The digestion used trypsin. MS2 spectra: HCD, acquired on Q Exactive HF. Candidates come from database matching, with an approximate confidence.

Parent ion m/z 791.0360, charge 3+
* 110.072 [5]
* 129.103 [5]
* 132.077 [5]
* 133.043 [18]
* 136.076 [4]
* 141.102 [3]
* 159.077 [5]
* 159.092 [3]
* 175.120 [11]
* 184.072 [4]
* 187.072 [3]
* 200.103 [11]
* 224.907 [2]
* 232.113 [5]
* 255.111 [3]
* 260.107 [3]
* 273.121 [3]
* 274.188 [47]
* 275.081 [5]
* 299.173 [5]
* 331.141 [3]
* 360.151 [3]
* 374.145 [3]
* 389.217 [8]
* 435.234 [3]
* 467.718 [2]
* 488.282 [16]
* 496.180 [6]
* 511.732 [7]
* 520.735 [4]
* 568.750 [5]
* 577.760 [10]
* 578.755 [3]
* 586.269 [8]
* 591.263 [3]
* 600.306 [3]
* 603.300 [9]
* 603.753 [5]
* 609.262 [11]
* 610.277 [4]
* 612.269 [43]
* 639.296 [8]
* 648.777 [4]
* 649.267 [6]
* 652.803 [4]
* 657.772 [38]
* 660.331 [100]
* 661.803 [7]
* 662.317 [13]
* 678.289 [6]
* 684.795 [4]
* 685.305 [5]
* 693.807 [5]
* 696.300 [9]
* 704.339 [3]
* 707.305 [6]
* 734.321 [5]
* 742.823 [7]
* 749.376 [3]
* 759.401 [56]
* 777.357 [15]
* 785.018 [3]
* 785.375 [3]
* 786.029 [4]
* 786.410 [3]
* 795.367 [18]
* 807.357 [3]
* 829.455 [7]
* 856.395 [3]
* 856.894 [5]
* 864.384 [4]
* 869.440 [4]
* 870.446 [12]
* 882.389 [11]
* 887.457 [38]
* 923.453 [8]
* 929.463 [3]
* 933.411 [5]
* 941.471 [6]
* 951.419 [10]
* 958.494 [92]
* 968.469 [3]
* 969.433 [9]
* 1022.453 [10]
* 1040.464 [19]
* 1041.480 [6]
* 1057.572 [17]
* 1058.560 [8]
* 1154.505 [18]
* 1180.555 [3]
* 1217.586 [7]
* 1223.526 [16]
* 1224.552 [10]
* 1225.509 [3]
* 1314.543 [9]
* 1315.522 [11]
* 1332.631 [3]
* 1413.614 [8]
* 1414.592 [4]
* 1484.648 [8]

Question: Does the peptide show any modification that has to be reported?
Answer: Yes; carbamidomethylation on C13.

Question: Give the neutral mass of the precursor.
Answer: Neutral mass = 3 × (m/z − 1.00728) = 2370.086 Da.

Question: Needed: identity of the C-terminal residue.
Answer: Arginine (R)

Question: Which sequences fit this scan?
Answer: DADGHLSVSSANC(+57.02)VAQVGDVDVR
Confidence: very high, 99%

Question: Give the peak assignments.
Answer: 175.12 is y1, 274.19 is y2, 389.22 is y3, 488.28 is y4, 603.30 is y5, 660.33 is y6, 759.40 is y7, 887.46 is y8, 958.49 is y9, 1057.57 is y10, 1217.59 is y11, 187.07 is b2, 496.18 is b5, 609.26 is b6, 696.30 is b7, 795.37 is b8, 882.39 is b9, 969.43 is b10, 1040.46 is b11, 520.74 is b11^2, 1154.51 is b12, 577.76 is b12^2, 1314.54 is b13, 657.77 is b13^2, 1413.61 is b14, 707.31 is b14^2, 1484.65 is b15, 742.82 is b15^2, 856.40 is b17^2, 869.44 is y8-H2O, 870.45 is y8-NH3, 435.23 is y8-H2O^2, 941.47 is y9-NH3, 600.31 is y11-H2O^2, 929.46 is y18-H2O^2, 591.26 is b6-H2O, 678.29 is b7-H2O, 777.36 is b8-H2O, 864.38 is b9-H2O, 951.42 is b10-H2O, 1022.45 is b11-H2O, 511.73 is b11-H2O^2, 568.75 is b12-H2O^2, 648.78 is b13-H2O^2, 649.27 is b13-NH3^2, 734.32 is b15-NH3^2, 933.41 is b19-H2O^2, 159.08 is a2, 785.38 is p-NH3^3, 200.10 is int AQ, 232.11 is int C(+57.02)V-CO, 255.11 is int SAN-H2O, 260.11 is int C(+57.02)V, 273.12 is int SAN, 275.08 is int NC(+57.02), 299.17 is int VAQ, 331.14 is int C(+57.02)VA, 360.15 is int SSAN, 110.07 is imm. H, 133.04 is imm. C(cam), 856.89 is b17^2+i

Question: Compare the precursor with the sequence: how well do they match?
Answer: The expected m/z is 791.0363, making the error -0.3 ppm.

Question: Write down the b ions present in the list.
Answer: b2, b5, b6, b7, b8, b9, b10, b11, b12, b13, b14, b15 and b17.

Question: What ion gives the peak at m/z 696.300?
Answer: Peak m/z 696.300 -> b7: the first 7 residues (DADGHLS), charge 1+.